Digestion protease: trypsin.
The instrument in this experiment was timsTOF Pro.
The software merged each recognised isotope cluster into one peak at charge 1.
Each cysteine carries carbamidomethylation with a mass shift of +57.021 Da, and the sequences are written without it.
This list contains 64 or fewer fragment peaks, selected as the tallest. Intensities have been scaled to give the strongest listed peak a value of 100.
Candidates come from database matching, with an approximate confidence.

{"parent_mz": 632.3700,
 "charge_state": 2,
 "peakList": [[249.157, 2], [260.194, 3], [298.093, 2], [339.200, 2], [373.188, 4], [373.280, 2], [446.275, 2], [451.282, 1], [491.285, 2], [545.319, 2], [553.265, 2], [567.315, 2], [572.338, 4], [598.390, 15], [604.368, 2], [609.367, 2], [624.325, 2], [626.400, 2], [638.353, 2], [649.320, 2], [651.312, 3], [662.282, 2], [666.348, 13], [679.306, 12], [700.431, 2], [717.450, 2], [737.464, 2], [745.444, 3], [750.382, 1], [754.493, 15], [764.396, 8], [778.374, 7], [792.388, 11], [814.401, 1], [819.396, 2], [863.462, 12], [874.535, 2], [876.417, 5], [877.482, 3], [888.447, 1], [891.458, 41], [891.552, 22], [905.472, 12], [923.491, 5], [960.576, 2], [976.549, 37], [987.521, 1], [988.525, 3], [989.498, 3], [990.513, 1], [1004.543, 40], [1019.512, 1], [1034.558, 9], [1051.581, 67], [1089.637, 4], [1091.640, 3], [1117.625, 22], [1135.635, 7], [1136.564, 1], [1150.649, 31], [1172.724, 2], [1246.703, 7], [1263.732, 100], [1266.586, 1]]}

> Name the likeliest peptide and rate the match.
{"IVCHRPQILK": "high"}

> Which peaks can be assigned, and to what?
| m/z | ion |
|---|---|
| 260.194 | y2 |
| 373.280 | y3 |
| 598.390 | y5 |
| 754.493 | y6 |
| 891.552 | y7 |
| 446.275 | y7++ |
| 1051.581 | y8 |
| 1150.649 | y9 |
| 373.188 | b3 |
| 666.348 | b5 |
| 891.458 | b7 |
| 1004.543 | b8 |
| 1117.625 | b9 |
| 737.464 | y6-NH3 |
| 1034.558 | y8-NH3 |
| 567.315 | y9-NH3++ |
| 649.320 | b5-NH3 |
| 987.521 | b8-NH3 |
| 638.353 | a5 |
| 863.462 | a7 |
| 976.549 | a8 |
| 1089.637 | a9 |
| 1263.732 | precursor |
| 298.093 | int(CH) |
| 339.200 | int(PQI) |
| 553.265 | int(VCHR) |

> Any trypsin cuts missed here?
It has none.

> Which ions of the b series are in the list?
b3, b5, b7, b8 and b9.